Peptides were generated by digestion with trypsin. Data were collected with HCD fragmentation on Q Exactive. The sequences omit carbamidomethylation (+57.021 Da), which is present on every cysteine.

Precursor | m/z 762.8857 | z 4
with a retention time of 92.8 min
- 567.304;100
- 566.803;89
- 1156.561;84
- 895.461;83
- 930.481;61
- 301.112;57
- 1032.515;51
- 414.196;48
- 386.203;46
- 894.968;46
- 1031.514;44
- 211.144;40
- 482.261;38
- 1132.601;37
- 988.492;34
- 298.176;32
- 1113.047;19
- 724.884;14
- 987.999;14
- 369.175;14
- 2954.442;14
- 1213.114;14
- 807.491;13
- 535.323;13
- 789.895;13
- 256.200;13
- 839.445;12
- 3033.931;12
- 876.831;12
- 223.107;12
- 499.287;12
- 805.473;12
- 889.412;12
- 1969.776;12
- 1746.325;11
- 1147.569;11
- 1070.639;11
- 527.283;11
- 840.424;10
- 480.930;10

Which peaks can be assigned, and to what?
839.445 y7
1132.601 y9
566.803 y9++
789.895 y13++
894.968 y15++
930.481 y16++
987.999 y17++
1031.514 y18++
1113.047 y19++
1156.561 y20++
1213.114 y21++
301.112 b3
414.196 b4
527.283 b5
1147.569 y20-H2O++
386.203 a4
499.287 a5
211.144 int LP
298.176 int PLS
567.304 y9++ M+1
895.461 y15++ M+1

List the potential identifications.
* GENLLPLSYSDAPIMISDHRPVYAAYR (near certain, 99%)